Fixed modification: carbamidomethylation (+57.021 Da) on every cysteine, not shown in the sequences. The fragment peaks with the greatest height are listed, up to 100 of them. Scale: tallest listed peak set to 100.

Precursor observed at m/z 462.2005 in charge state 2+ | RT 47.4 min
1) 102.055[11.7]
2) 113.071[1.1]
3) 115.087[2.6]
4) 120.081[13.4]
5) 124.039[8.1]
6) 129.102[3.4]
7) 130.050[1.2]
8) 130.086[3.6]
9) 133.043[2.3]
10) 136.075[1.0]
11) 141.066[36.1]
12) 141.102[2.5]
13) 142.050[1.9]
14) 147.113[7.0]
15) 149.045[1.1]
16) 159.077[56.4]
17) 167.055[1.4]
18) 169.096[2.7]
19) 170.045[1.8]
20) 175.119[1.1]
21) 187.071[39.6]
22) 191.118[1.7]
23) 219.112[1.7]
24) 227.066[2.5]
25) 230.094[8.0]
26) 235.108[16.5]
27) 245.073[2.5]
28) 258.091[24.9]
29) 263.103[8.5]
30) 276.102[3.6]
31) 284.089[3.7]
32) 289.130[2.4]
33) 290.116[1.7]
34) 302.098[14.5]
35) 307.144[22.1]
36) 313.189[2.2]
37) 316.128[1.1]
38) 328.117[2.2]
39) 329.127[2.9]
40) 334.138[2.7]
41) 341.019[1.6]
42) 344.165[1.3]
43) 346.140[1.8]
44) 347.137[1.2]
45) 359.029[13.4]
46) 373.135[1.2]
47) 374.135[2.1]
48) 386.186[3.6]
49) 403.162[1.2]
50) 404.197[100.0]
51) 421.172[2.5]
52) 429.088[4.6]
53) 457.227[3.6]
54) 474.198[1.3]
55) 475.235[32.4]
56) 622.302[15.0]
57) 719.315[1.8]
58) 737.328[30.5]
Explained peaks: 147.11 is y1 +K, 307.14 is y2 +C, 404.20 is y3 +P, 475.24 is y4 +A, 622.30 is y5 +F, 737.33 is y6 +D, 187.07 is b2 +GE, 302.10 is b3 +D, 129.10 is y1-H2O, 130.09 is y1-NH3, 290.12 is y2-NH3, 386.19 is y3-H2O, 719.32 is y6-H2O, 284.09 is b3-H2O, 159.08 is a2, 141.10 is internal AP-CO, 169.10 is internal AP, 191.12 is internal FA-CO, 219.11 is internal FA, 230.09 is internal PC-CO, 235.11 is internal DF-CO, 258.09 is internal PC, 263.10 is internal DF, 329.13 is internal APC, 334.14 is internal DFA, 102.06 is imm(E), 120.08 is imm(F), 133.04 is imm(C(cam))
Likeliest peptide: GEDFAPCK, probability 0.99
Modifications: only the fixed ones; Precursor error: +1.1 ppm; Bond coverage: 6 of 7; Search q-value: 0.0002; Precursor neutral mass: 922.386 Da; Order not shown by the fragments: G1-E2

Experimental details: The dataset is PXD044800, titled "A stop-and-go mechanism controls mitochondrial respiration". This one is from Saccharomyces cerevisiae. Protease used: trypsin. The measurements were made on Orbitrap Exploris 480.